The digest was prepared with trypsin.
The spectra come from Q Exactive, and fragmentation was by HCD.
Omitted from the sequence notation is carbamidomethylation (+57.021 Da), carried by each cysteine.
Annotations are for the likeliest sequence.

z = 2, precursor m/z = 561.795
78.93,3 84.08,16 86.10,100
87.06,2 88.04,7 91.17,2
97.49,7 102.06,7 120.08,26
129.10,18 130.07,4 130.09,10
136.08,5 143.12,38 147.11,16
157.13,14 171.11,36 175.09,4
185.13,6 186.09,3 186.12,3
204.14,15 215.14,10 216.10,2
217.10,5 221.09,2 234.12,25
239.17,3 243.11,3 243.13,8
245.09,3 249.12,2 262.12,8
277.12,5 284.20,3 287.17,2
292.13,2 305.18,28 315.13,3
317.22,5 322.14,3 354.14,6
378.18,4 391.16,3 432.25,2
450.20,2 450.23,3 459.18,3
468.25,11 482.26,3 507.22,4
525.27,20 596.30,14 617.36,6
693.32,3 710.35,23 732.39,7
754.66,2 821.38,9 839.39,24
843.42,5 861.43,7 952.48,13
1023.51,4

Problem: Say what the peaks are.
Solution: {"y1 +K": 147.11, "y2 +G": 204.14, "y3 +T": 305.18, "y4 +Y": 468.25, "y5 +G": 525.27, "y6 +A": 596.30, "y7 +N": 710.35, "y8 +E": 839.39, "y9 +I": 952.48, "y10 +A": 1023.51, "b2 +VA": 171.11, "b3 +I": 284.20, "y1-18": 129.10, "y1-17": 130.09, "y2-18": 186.12, "y3-18": 287.17, "y4-18": 450.23, "y7-17": 693.32, "y8-18": 821.38, "a2": 143.12, "internal AI-28": 157.13, "internal AI": 185.13, "internal NA": 186.09, "internal IE-28": 215.14, "internal GY": 221.09, "internal NAG": 243.11, "internal IE": 243.13, "internal AGY": 292.13, "internal ENA": 315.13, "internal GYT": 322.14, "Imm-K-17": 84.08, "Imm-L/I": 86.10, "Imm-N": 87.06, "Imm-E": 102.06, "Imm-Y": 136.08}

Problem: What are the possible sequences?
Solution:
- VAIENAGYTGK, probability 0.99

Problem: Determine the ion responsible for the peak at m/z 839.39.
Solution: That peak, m/z 839.39, is y8: the last 8 residues (ENAGYTGK), charge 1+.